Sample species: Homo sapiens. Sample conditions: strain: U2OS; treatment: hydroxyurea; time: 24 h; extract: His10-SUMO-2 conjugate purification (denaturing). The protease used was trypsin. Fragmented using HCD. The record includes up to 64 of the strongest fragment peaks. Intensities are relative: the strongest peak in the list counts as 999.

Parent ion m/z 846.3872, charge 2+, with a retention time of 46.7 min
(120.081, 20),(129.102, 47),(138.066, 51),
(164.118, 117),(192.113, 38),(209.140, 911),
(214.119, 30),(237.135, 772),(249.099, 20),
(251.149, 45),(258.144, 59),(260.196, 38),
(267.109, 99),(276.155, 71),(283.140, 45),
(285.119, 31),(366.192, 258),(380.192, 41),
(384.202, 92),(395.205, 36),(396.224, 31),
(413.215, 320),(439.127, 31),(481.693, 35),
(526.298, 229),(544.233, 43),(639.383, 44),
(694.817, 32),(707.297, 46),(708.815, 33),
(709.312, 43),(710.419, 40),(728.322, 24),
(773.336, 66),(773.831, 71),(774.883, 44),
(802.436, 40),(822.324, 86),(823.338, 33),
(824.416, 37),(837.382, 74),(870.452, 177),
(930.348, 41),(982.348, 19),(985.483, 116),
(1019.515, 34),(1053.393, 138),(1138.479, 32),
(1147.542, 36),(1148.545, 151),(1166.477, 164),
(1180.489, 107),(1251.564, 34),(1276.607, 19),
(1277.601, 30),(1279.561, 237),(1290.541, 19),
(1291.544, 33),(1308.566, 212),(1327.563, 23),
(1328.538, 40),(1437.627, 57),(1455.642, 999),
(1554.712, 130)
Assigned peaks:
120.081  imm F
129.102  y1-H2O
209.140  a2
237.135  b2
249.099  int. HE-H2O
251.149  int. LH
258.144  y2-H2O
267.109  int. HE
276.155  y2
366.192  b3-H2O
380.192  int. LHE
384.202  b3
395.205  y3-H2O
413.215  y3
439.127  int. C[+57.0215]YD
526.298  y4
544.233  b4
639.383  y5
707.297  b5
708.815  b11++
709.312  b11++ iso1
710.419  y6
728.322  y11++
773.336  b12++
773.831  b12++ iso1
822.324  b6
837.382  parent-H2O++
870.452  y7
982.348  b7
985.483  y8
1053.393  b8
1138.479  a9
1148.545  y9
1166.477  b9
1251.564  a10
1279.561  b10
1291.544  y10-NH3
1308.566  y10
1437.627  y11-H2O
1455.642  y11
1554.712  y12
Ranking: {"HVFC[+57.0215]YDC[+57.0215]AILHEK": 0.99}
Mods: carbamidomethylation on C4 and carbamidomethylation on C7 | Formula: C75H110N20O21S2 | Calculated monoisotopic mass: 1690.7596 Da | Intensity explained: 87% | Cleavages seen: 12 of 12 | Source protein: E3 ubiquitin-protein ligase Hakai (CBLL1, Q75N03) | Protein's organism: Homo sapiens | Stretches of unproven order: none